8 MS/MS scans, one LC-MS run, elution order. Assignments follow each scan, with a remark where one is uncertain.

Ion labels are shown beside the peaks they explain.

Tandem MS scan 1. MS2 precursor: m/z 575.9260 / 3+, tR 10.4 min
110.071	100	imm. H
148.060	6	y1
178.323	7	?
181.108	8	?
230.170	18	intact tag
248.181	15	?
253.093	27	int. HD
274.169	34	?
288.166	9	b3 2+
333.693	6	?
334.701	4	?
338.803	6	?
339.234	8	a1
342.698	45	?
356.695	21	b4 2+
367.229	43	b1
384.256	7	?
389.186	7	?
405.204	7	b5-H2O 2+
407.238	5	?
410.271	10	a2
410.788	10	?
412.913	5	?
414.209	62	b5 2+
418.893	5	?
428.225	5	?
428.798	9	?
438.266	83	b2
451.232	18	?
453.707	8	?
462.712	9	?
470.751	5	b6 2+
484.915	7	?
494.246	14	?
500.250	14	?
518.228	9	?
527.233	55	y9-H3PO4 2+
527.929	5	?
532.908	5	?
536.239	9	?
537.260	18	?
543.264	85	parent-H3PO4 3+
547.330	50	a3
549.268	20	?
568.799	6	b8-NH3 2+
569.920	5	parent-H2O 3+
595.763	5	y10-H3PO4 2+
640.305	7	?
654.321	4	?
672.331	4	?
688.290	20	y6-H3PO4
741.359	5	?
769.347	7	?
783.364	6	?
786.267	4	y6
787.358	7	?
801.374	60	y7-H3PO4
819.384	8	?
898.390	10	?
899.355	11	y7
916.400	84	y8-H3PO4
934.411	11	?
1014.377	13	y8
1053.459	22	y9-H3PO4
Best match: (+229.16)-HAHHDLGRES(+79.97)EE 0.99
Bonds covered: 7 of 11
Order taken from the database: G7-E11

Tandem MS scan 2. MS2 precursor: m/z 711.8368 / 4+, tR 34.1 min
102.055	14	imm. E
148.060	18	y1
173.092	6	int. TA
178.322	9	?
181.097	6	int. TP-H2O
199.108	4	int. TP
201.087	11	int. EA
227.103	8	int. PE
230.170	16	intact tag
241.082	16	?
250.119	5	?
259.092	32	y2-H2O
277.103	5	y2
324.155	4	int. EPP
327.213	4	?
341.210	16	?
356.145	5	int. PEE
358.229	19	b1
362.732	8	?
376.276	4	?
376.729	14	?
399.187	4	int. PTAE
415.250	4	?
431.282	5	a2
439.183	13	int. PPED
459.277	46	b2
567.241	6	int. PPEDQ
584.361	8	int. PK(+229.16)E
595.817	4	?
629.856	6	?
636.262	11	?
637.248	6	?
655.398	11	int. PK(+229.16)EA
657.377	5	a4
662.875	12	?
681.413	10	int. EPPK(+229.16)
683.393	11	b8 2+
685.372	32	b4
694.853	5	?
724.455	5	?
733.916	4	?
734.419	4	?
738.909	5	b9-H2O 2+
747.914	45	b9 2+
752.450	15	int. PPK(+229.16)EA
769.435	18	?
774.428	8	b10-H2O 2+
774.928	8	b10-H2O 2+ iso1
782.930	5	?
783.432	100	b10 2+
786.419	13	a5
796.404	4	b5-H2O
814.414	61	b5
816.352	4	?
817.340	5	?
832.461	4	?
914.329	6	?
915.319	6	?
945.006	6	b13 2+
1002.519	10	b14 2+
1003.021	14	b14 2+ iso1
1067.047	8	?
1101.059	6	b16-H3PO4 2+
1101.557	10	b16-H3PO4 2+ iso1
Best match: (+229.16)-QTPEEPPK(+229.16)EAPPEDQS(+79.97)PTAEE 0.90; (+229.16)-QTPEEPPK(+229.16)EAPPEDQSPT(+79.97)AEE 0.10
Bonds covered: 11 of 20
Order taken from the database: P3-E4, P6-K8, P11-E13, Q15-A19

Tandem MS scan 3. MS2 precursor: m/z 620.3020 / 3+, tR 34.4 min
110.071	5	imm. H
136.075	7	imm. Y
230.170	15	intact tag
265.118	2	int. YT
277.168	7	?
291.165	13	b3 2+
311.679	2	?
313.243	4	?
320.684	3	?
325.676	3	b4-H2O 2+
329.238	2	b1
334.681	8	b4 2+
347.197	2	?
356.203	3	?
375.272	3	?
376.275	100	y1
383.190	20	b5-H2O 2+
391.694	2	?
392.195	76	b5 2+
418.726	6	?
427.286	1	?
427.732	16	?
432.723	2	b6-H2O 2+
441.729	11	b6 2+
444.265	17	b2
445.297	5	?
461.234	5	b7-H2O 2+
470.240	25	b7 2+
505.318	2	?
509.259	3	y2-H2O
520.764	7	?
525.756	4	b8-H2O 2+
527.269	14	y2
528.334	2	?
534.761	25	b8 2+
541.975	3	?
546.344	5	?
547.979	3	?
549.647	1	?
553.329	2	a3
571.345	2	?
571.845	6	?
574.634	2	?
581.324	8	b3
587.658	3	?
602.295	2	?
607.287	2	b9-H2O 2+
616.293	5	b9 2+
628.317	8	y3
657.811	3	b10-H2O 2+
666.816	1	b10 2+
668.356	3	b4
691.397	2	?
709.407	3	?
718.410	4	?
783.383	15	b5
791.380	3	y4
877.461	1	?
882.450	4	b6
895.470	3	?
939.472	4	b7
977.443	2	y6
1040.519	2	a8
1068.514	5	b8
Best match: (+229.16)-VDHSDVGEYTC(+47.98)K(+229.16) 0.90
Bonds covered: 11 of 11
Order taken from the database: none

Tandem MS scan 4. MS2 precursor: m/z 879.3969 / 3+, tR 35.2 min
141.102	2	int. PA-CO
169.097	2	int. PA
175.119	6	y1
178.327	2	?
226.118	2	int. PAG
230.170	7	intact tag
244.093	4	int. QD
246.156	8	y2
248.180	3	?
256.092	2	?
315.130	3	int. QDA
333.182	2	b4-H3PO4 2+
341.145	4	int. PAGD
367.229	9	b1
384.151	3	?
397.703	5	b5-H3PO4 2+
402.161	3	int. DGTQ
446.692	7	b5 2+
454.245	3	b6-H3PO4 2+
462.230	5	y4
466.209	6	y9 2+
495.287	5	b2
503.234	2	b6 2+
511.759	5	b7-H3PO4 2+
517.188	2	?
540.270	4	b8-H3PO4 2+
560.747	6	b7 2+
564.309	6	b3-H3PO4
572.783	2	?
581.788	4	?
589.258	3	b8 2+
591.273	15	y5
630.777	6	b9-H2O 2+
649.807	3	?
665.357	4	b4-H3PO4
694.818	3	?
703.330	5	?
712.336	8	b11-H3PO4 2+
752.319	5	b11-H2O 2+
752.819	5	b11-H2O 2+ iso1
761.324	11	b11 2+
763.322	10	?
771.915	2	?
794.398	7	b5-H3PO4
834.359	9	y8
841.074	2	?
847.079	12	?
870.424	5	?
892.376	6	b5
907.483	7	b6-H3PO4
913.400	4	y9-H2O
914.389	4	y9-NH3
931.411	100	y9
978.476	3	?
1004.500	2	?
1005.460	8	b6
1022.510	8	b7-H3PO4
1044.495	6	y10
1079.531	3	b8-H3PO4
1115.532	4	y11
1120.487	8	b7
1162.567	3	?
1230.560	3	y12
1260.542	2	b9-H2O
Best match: (+229.16)-HQS(+79.97)TELDGTQDAIPAGDESEAR 0.90; (+229.16)-HQST(+79.97)ELDGTQDAIPAGDESEAR 0.10
Bonds covered: 15 of 21
Order taken from the database: S3-E5, T9-Q10, A15-D17, S19-E20

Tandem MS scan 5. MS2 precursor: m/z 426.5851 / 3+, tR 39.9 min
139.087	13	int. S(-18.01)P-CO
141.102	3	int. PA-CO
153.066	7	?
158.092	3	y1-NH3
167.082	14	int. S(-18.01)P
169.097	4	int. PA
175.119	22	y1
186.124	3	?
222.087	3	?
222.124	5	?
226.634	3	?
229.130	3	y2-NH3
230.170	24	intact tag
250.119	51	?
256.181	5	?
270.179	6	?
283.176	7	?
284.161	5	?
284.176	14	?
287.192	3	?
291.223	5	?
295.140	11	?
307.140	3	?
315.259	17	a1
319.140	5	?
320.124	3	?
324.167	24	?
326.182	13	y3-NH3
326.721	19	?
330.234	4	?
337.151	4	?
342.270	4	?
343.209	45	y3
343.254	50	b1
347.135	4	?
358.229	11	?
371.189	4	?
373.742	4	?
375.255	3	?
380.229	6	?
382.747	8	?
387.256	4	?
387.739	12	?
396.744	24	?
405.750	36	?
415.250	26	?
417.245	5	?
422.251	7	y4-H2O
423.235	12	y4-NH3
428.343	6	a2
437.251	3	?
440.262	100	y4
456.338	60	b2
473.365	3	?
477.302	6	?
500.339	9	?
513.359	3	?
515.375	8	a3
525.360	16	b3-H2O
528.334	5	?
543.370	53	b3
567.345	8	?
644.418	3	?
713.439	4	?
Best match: (+229.16)-ILSES(-18.01)PPPAR 0.55; (+229.16)-ILSE(-18.01)SPPPAR 0.15; (+229.16)-ILS(-18.01)ESPPPAR 0.15

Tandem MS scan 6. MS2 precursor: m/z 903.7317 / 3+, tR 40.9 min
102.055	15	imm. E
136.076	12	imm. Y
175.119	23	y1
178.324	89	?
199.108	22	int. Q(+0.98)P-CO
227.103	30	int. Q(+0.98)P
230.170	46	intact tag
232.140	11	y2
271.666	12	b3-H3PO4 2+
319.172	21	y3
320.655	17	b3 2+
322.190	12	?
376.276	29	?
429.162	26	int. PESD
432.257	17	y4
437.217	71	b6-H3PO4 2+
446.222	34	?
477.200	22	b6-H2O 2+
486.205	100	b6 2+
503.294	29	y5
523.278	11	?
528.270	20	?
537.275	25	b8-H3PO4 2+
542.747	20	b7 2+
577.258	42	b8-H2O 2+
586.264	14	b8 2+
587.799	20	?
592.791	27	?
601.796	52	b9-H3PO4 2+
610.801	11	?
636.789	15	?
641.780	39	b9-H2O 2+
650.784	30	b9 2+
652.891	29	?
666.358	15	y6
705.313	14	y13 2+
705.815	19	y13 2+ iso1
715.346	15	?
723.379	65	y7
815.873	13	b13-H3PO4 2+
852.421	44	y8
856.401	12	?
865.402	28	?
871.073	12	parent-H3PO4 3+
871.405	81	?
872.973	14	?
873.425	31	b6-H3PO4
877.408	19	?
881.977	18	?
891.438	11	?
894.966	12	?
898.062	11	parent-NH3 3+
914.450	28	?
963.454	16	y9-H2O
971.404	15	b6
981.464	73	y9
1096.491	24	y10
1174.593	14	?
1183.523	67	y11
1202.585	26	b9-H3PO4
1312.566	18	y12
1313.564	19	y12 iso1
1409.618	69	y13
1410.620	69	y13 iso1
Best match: (+229.16)-SRS(+79.97)ESDLSQ(+0.98)PESDEEGYALSGR 0.90
Bonds covered: 17 of 21
Order taken from the database: S1-S3, E4-D6

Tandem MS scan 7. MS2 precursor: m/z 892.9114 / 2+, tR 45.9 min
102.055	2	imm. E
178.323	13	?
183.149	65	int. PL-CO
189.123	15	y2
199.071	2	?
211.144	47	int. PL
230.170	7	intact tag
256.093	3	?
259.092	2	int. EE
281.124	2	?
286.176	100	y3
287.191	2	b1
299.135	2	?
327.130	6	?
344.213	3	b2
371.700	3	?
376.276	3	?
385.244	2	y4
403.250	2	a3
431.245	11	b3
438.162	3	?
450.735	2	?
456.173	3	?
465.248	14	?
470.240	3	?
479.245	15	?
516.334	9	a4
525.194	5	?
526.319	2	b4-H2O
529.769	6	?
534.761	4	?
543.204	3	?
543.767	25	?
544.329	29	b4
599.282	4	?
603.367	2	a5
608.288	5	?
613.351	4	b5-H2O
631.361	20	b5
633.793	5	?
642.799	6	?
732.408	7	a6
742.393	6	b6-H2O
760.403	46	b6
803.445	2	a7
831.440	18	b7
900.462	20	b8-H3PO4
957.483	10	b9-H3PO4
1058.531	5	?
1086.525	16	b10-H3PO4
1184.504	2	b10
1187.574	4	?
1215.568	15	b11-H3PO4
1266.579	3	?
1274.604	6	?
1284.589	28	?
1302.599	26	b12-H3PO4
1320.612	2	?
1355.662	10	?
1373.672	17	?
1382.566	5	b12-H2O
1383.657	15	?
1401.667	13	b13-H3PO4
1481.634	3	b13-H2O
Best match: (+229.16)-GGSISEAS(+79.97)GEESVPLG 0.99
Bonds covered: 11 of 15
Order taken from the database: S8-E10, E11-S12, L15-G16

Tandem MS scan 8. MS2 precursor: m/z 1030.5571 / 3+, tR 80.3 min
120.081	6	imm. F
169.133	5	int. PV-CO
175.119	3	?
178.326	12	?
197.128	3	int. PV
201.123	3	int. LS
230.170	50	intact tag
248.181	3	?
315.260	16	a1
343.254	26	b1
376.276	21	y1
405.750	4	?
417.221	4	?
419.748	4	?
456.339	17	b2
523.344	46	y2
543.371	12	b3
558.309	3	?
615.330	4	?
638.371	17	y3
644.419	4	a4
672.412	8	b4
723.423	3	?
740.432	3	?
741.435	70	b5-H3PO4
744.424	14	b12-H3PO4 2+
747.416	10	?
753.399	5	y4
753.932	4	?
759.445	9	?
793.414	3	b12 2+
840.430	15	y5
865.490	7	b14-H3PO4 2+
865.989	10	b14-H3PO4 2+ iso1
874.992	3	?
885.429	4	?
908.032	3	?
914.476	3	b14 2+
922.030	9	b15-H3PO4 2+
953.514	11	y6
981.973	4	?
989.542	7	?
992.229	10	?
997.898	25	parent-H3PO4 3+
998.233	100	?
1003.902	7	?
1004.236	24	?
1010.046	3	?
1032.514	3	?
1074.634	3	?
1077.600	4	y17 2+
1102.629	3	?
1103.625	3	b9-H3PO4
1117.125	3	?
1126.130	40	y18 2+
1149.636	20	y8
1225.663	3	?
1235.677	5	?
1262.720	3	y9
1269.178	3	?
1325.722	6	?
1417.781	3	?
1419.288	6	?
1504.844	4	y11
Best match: (+229.16)-ILSES(+79.97)PPPARLDIQ(+0.98)LPVISDDFK(+229.16) 0.90
Bonds covered: 15 of 22
Order taken from the database: P7-D12, I13-Q14, P16-V17

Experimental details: Organism: Mus musculus. Conditions of this sample: strain: C57BL/6J; material: quadriceps muscle; extract: TiO2 phosphopeptide enrichment (acetyl-lysine flow-through); sex: male; mixed groups: young, aged, aged + Corylin, pooled reference. Digest: trypsin. MS instrument: Orbitrap Fusion Lumos.